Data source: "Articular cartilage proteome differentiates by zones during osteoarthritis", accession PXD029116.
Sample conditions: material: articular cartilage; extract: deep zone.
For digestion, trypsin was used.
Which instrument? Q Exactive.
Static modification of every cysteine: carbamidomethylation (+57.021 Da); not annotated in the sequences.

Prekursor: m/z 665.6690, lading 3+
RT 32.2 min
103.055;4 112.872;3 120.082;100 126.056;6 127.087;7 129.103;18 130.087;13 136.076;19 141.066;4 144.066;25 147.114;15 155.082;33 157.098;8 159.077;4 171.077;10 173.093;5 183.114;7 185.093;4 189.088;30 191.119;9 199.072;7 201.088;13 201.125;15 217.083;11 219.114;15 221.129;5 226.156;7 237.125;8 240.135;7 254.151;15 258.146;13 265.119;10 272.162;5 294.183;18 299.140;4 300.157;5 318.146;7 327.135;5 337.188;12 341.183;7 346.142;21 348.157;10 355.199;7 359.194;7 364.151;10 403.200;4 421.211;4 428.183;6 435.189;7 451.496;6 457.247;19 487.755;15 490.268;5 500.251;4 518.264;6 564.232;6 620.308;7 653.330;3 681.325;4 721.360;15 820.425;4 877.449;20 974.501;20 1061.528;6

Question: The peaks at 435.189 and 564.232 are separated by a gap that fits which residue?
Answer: The residue matching the gap of 129.043 is glutamate (E), residue mass 129.043.

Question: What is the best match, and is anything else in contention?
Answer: {"N[+0.9840]TFAEVTGLSPGVTYYFK": "98%"}

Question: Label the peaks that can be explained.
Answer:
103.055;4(unknown) 112.872;3(unknown) 120.082;100(immonium F) 126.056;6(unknown) 127.087;7(internal-PG-CO) 129.103;18(y1-H2O) 130.087;13(y1-NH3) 136.076;19(immonium Y) 141.066;4(internal-TG-H2O) 144.066;25(unknown) 147.114;15(y1) 155.082;33(internal-PG) 157.098;8(internal-GV) 159.077;4(internal-TG) 171.077;10(unknown) 173.093;5(internal-AE-CO) 183.114;7(internal-VT-H2O) 185.093;4(internal-SP) 189.088;30(a2) 191.119;9(internal-FA-CO) 199.072;7(b2-H2O) 201.088;13(internal-AE) 201.125;15(internal-VT) 217.083;11(b2) 219.114;15(internal-FA) 221.129;5(unknown) 226.156;7(unknown) 237.125;8(internal-TY-CO) 240.135;7(internal-VTG-H2O) 254.151;15(internal-PGV) 258.146;13(internal-VTG) 265.119;10(internal-TY) 272.162;5(internal-TGL) 294.183;18(y2) 299.140;4(internal-YY-CO) 300.157;5(internal-AEV) 318.146;7(unknown) 327.135;5(internal-YY) 337.188;12(unknown) 341.183;7(internal-SPGV) 346.142;21(b3-H2O) 348.157;10(internal-FAE) 355.199;7(internal-GLSP) 359.194;7(internal-TGLS) 364.151;10(b3) 403.200;4(unknown) 421.211;4(internal-GVTY) 428.183;6(internal-TYY) 435.189;7(b4) 451.496;6(unknown) 457.247;19(y3) 487.755;15(y8++) 490.268;5(unknown) 500.251;4(unknown) 518.264;6(internal-PGVTY) 564.232;6(b5) 620.308;7(y4) 653.330;3(unknown) 681.325;4(internal-PGVTYY) 721.360;15(y5) 820.425;4(y6) 877.449;20(y7) 974.501;20(y8) 1061.528;6(y9)

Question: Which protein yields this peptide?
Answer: Fibronectin (FN1, P02751), residues 959 to 976.

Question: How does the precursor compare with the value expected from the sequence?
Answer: Calculation gives m/z 665.6630, hence an error of +8.9 ppm.

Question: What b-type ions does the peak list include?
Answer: b2, b3, b4 and b5.

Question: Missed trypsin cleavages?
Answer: Missed sites: 0.